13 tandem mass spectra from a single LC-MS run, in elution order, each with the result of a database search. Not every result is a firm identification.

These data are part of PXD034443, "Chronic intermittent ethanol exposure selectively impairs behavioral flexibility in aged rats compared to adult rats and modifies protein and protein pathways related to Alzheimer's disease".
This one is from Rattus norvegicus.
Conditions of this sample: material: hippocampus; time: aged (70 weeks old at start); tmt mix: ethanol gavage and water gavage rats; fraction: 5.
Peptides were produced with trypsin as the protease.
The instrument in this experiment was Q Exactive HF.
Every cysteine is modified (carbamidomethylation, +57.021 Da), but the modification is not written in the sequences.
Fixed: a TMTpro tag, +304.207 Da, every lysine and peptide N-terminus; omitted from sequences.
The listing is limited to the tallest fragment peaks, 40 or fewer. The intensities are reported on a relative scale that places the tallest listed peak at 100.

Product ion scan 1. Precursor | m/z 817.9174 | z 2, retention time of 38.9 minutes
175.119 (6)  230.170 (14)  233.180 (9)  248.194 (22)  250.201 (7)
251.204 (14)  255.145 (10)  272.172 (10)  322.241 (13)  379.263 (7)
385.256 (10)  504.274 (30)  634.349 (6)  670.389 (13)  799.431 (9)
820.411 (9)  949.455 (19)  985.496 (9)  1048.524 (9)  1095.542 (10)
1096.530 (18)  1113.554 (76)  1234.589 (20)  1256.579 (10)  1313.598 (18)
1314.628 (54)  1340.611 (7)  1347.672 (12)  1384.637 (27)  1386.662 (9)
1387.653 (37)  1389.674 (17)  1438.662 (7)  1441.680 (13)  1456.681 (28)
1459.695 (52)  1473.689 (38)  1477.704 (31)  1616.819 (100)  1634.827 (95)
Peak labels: -
Peptide: no peptide assigned

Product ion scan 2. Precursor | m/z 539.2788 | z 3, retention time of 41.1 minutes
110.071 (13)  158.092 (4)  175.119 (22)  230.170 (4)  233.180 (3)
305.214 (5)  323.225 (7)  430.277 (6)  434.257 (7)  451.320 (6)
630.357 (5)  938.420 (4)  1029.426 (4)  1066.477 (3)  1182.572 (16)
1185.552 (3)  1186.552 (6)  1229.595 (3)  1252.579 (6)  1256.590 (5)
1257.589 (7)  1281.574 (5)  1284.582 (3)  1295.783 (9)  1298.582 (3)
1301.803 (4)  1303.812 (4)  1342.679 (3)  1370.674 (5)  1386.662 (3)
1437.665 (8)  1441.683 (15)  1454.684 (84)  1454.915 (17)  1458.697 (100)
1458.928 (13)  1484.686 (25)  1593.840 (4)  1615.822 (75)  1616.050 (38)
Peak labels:
| m/z | ion |
|---|---|
| 175.119 | y1 |
| 430.277 | y4 |
| 630.357 | y6 |
| 1182.572 | y11 |
| 434.257 | b1 |
| 1186.552 | b8 |
| 1257.589 | b9 |
| 1370.674 | b10 |
| 158.092 | y1-NH3 |
| 938.420 | y9-NH3 |
| 1066.477 | y10-NH3 |
| 1229.595 | a9 |
| 1342.679 | a10 |
| 1615.822 | precursor |
| 305.214 | tag ion |
Peptide: EVQSSEAEALAR and a sodium ion in place of a proton (+21.982 Da), position not fixed by the fragments
Certainty: fairly confident
Next best: none found

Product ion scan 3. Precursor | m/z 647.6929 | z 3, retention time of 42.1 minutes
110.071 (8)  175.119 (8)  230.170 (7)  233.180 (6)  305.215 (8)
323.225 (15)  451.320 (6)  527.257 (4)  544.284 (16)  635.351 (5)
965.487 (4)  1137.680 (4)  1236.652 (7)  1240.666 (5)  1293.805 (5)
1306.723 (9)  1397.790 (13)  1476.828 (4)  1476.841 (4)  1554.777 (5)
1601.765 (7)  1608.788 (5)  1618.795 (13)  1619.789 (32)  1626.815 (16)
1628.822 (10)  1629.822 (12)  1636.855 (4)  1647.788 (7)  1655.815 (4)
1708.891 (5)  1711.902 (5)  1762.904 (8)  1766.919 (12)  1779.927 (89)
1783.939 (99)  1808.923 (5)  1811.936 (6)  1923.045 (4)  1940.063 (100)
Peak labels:
| m/z | ion |
|---|---|
| 175.119 | y1 |
| 544.284 | y5 |
| 1306.723 | y9 |
| 1476.828 | y11 |
| 635.351 | b3 |
| 965.487 | b6 |
| 1397.790 | b7 |
| 527.257 | y5-NH3 |
| 305.215 | tag ion |
Peptide: CGICGLKPTGNR
Certainty: leaning
Next best: none found

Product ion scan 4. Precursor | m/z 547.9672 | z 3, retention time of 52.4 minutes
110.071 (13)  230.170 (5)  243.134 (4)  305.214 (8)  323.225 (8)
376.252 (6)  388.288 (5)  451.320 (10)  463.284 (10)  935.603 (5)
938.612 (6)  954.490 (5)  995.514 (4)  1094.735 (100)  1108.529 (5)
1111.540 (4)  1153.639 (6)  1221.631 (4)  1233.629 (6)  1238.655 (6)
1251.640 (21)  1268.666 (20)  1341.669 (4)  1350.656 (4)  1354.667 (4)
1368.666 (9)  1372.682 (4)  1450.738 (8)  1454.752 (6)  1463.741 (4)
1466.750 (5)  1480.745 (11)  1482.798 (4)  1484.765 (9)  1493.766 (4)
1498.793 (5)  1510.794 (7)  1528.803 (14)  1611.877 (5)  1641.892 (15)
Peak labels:
| m/z | ion |
|---|---|
| 954.490 | y8 |
| 376.252 | b1 |
| 463.284 | b2 |
| 1153.639 | b8 |
| 1268.666 | b9 |
| 1510.794 | b11 |
| 243.134 | y2-H2O |
| 1251.640 | b9-NH3 |
| 1493.766 | b11-NH3 |
| 1482.798 | a11 |
| 1641.892 | precursor |
| 305.214 | tag ion |
Peptide: ASS(-h2o)RPRPDDLEI
Certainty: leaning
Next best: none found

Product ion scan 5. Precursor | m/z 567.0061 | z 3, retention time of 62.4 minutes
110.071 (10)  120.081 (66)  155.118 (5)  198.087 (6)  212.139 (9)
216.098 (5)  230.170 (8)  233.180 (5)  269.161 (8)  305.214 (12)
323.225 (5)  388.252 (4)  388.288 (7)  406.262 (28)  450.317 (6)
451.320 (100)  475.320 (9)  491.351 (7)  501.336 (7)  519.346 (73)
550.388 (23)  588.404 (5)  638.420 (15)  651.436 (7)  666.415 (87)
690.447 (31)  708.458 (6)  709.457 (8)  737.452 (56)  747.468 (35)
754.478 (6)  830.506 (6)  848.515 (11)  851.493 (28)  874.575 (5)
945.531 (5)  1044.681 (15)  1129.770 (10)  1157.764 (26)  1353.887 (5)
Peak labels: -
Peptide: unidentified

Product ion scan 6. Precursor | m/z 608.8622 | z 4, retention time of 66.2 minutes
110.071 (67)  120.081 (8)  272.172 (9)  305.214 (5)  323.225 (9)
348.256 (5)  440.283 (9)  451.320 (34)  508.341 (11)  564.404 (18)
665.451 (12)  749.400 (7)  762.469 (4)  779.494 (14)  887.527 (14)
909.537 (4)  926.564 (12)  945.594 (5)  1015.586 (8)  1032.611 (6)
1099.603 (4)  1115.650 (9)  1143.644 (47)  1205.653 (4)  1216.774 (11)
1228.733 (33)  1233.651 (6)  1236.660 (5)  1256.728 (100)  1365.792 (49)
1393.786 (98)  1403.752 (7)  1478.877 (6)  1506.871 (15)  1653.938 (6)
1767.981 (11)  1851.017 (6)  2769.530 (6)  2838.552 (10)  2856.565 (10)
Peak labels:
| m/z | ion |
|---|---|
| 451.320 | y1 |
| 564.404 | y2 |
| 665.451 | y3 |
| 779.494 | y4 |
| 926.564 | y5 |
| 887.527 | b5 |
| 1015.586 | b6 |
| 1143.644 | b7 |
| 1256.728 | b8 |
| 1393.786 | b9 |
| 1506.871 | b10 |
| 1653.938 | b11 |
| 1767.981 | b12 |
| 762.469 | y4-NH3 |
| 909.537 | y5-NH3 |
| 1851.017 | b13-H2O |
| 1115.650 | a7 |
| 1228.733 | a8 |
| 1365.792 | a9 |
| 1478.877 | a10 |
| 110.071 | immonium H |
| 120.081 | immonium F |
| 305.214 | tag ion |
Peptide: TLRPDQQLHIFNTLK
Certainty: confident
Next best: none found

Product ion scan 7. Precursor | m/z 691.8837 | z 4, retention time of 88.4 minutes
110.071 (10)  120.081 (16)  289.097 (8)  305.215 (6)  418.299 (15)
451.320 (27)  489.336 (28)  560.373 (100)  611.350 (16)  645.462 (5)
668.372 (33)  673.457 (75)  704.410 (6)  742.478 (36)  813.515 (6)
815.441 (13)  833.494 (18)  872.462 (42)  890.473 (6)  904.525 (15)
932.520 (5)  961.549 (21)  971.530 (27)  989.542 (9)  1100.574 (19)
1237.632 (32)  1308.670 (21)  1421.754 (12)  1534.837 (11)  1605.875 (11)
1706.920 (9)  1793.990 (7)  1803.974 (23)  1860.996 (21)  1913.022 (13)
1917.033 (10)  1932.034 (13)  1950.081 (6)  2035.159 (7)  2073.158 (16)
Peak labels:
| m/z | ion |
|---|---|
| 451.320 | y1 |
| 611.350 | y2 |
| 668.372 | y3 |
| 815.441 | y4 |
| 872.462 | y5 |
| 971.530 | y6 |
| 1100.574 | y7 |
| 1237.632 | y8 |
| 1308.670 | y9 |
| 1421.754 | y10 |
| 1534.837 | y11 |
| 1605.875 | y12 |
| 1706.920 | y13 |
| 1803.974 | y14 |
| 1860.996 | y15 |
| 1932.034 | y16 |
| 418.299 | b1 |
| 489.336 | b2 |
| 560.373 | b3 |
| 673.457 | b4 |
| 833.494 | b5 |
| 904.525 | b6 |
| 961.549 | b7 |
| 1793.990 | b15 |
| 1950.081 | b17 |
| 645.462 | a4 |
| 289.097 | int CAG |
| 110.071 | immonium H |
| 120.081 | immonium F |
| 305.215 | tag ion |
Peptide: IAAICAGPTALLAHEVGFGCK
Certainty: confident
Next best: none found

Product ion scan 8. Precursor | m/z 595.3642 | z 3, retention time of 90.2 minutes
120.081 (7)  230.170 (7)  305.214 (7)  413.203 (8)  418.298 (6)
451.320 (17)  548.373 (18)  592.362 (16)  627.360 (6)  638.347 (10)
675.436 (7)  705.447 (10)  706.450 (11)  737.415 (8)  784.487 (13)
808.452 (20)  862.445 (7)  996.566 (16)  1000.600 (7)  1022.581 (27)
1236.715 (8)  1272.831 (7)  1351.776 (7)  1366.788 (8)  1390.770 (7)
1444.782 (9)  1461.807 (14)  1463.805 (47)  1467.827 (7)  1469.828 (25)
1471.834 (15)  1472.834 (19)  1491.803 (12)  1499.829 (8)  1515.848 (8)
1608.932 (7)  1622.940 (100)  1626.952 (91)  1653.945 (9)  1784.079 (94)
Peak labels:
| m/z | ion |
|---|---|
| 451.320 | y1 |
| 548.373 | y2 |
| 996.566 | y6 |
| 1366.788 | y10 |
| 418.298 | b1 |
| 675.436 | b4 |
| 1022.581 | b7 |
| 1236.715 | b9 |
| 1784.079 | precursor |
| 305.214 | tag ion |
Peptide: LGLSIPDLTPK with a sodium ion in place of a proton (+21.982 Da); the site is not settled
Certainty: tentative
Next best: none found

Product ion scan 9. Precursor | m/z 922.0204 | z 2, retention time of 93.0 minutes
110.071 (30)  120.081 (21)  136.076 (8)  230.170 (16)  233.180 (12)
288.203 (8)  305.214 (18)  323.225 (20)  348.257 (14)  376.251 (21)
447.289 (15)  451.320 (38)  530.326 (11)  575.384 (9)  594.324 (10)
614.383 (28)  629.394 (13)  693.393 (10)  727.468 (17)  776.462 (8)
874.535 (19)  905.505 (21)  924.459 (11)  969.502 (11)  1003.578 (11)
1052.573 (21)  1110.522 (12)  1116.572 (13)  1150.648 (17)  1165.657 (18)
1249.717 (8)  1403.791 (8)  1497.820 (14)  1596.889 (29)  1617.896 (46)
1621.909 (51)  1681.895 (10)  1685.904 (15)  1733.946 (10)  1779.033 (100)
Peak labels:
| m/z | ion |
|---|---|
| 451.320 | y1 |
| 614.383 | y2 |
| 727.468 | y3 |
| 874.535 | y4 |
| 1003.578 | y5 |
| 1150.648 | y6 |
| 1249.717 | y7 |
| 376.251 | b1 |
| 447.289 | b2 |
| 594.324 | b3 |
| 693.393 | b4 |
| 969.502 | b6 |
| 1116.572 | b7 |
| 1403.791 | y9-CH4SO |
| 530.326 | b3-CH4SO |
| 629.394 | b4-CH4SO |
| 776.462 | b5-CH4SO |
| 905.505 | b6-CH4SO |
| 1052.573 | b7-CH4SO |
| 1165.657 | b8-CH4SO |
| 348.257 | a1 |
| 120.081 | immonium F |
| 136.076 | immonium Y |
| 305.214 | tag ion |
Peptide: AAM(ox)VFEFLYK
Certainty: confident
Next best: none found

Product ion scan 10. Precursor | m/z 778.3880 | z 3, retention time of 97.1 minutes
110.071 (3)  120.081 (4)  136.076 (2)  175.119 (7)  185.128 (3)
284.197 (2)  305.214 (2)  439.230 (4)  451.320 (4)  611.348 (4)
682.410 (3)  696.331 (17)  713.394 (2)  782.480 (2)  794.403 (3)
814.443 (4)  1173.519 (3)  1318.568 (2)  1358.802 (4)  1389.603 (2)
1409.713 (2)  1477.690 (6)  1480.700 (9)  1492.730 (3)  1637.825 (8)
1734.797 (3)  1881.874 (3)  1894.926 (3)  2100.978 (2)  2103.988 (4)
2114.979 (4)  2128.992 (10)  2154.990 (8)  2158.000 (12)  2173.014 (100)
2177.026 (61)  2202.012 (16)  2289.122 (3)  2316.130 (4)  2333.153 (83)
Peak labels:
| m/z | ion |
|---|---|
| 175.119 | y1 |
| 439.230 | y3 |
| 696.331 | y5 |
| 1734.797 | y15 |
| 1881.874 | y16 |
| 713.394 | b3 |
| 814.443 | b4 |
| 1637.825 | b12 |
| 1894.926 | b14 |
| 1318.568 | y11-NH3 |
| 1389.603 | y12-NH3 |
| 2333.153 | precursor |
| 120.081 | immonium F |
| 136.076 | immonium Y |
| 305.214 | tag ion |
Peptide: FFNTLAGFANIDQETYR plus a sodium ion in place of a proton (+21.982 Da), site not determined
Certainty: tentative
Next best: none found

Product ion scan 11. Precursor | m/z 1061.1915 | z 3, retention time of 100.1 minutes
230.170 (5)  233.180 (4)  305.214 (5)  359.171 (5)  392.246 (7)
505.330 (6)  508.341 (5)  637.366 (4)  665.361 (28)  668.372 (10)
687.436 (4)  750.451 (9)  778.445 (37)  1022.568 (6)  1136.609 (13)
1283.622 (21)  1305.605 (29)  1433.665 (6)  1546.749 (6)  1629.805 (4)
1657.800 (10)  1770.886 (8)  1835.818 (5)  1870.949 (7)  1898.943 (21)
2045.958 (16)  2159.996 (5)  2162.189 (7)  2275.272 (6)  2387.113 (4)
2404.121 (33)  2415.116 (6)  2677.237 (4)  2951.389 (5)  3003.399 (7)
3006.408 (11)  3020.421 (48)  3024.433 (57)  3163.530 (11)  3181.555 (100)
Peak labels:
| m/z | ion |
|---|---|
| 508.341 | y2 |
| 668.372 | y3 |
| 1283.622 | y9 |
| 1835.818 | y13 |
| 2045.958 | y15 |
| 2159.996 | y16 |
| 2404.121 | y18 |
| 2677.237 | y20 |
| 392.246 | b1 |
| 505.330 | b2 |
| 665.361 | b3 |
| 778.445 | b4 |
| 1022.568 | b6 |
| 1136.609 | b7 |
| 1657.800 | b11 |
| 1770.886 | b12 |
| 1898.943 | b13 |
| 2415.116 | b18 |
| 2387.113 | y18-NH3 |
| 637.366 | a3 |
| 750.451 | a4 |
| 1629.805 | a11 |
| 1870.949 | a13 |
| 3181.555 | precursor |
| 359.171 | int PFN |
| 305.214 | tag ion |
Peptide: SLCIPFNPLCELQPGAMCVCGK, carrying a sodium ion in place of a proton (+21.982 Da) at an undetermined site
Certainty: fairly confident
Next best: none found

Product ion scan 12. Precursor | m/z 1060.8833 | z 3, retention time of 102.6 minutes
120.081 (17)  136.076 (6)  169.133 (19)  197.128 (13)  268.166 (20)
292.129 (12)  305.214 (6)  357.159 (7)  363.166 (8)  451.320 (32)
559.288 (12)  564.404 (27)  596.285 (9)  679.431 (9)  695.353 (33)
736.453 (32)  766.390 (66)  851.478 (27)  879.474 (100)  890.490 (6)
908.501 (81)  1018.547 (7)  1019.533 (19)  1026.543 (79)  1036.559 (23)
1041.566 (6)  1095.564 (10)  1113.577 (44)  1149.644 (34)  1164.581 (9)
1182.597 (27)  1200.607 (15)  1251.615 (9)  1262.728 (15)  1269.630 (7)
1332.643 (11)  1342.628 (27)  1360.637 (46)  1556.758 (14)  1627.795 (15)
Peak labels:
| m/z | ion |
|---|---|
| 451.320 | y1 |
| 564.404 | y2 |
| 679.431 | y3 |
| 736.453 | y4 |
| 851.478 | y5 |
| 908.501 | y6 |
| 1036.559 | y7 |
| 1149.644 | y8 |
| 1262.728 | y9 |
| 596.285 | b2 |
| 695.353 | b3 |
| 766.390 | b4 |
| 879.474 | b5 |
| 1026.543 | b6 |
| 1113.577 | b7 |
| 1200.607 | b8 |
| 1360.637 | b9 |
| 1556.758 | b11 |
| 1627.795 | b12 |
| 890.490 | y6-H2O |
| 1018.547 | y7-H2O |
| 1019.533 | y7-NH3 |
| 1095.564 | b7-H2O |
| 1182.597 | b8-H2O |
| 1342.628 | b9-H2O |
| 1332.643 | a9 |
| 169.133 | int PV-CO |
| 197.128 | int PV |
| 268.166 | int PVA |
| 292.129 | int YQ |
| 357.159 | int CPV |
| 363.166 | int AYQ |
| 559.288 | int PVAYQ |
| 120.081 | immonium F |
| 136.076 | immonium Y |
| 305.214 | tag ion |
Peptide: CMVALFSSCPVAYQILQGN(deam)GDLK
Certainty: confident
Next best: none found

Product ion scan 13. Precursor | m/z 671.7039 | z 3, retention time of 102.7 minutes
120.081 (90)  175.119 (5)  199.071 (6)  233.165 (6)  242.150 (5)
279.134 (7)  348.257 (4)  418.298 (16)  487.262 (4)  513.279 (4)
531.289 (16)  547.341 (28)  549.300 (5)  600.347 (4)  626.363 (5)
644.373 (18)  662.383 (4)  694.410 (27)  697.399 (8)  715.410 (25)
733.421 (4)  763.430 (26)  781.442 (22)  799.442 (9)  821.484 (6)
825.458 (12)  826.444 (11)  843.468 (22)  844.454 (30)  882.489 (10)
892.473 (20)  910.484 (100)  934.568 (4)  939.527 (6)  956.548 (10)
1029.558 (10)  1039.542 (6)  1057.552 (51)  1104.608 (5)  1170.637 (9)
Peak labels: -
Peptide: unidentified